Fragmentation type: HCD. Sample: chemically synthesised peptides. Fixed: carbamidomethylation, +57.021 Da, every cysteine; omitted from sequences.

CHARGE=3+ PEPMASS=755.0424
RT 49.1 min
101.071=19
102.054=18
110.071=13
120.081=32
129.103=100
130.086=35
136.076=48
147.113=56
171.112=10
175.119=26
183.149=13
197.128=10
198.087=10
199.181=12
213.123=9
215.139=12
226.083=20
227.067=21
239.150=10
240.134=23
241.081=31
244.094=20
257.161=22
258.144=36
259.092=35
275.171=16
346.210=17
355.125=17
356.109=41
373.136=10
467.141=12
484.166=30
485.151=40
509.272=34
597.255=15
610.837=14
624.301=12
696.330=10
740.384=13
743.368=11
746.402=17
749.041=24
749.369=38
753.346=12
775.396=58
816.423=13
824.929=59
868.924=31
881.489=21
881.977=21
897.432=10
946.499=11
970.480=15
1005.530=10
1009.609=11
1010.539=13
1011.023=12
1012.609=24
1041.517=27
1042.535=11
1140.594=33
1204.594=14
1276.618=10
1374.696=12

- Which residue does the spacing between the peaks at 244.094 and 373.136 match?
  The gap amounts to 129.042; the matching residue is glutamate (E) at residue mass 129.043.

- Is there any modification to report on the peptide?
  No, nothing to report.

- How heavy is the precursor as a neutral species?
  The value is 2262.105 Da, the product of (m/z − 1.00728) and 3.

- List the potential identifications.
  QDEEIVAEEVRIVEDYAQK
How sure: 99%

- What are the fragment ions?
  147.113 is y1 +K, 275.171 is y2 +Q, 346.210 is y3 +A, 509.272 is y4 +Y, 624.301 is y5 +D, 753.346 is y6 +E, 610.837 is y10++, 775.396 is y13++ +AEE, 824.929 is y14++ +V, 244.094 is b2 +QD, 373.136 is b3 +E, 129.103 is y1-H2O, 130.086 is y1-NH3, 257.161 is y2-H2O, 258.144 is y2-NH3, 816.423 is y14-NH3++, 226.083 is b2-H2O, 227.067 is b2-NH3, 355.125 is b3-H2O, 356.109 is b3-NH3, 484.166 is b4-H2O, 485.151 is b4-NH3, 597.255 is b5-H2O, 696.330 is b6-H2O, 868.924 is b15-H2O++, 101.071 is a1, 749.041 is precursor-H2O+++, 749.369 is precursor-NH3+++, 171.112 is internal VA, 241.081 is internal EE-H2O, 259.092 is internal EE, 102.054 is Imm-E, 136.076 is Imm-Y

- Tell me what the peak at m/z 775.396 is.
  At m/z 775.396: y13++, corresponding to the last 13 residues (AEEVRIVEDYAQK), charge 2+.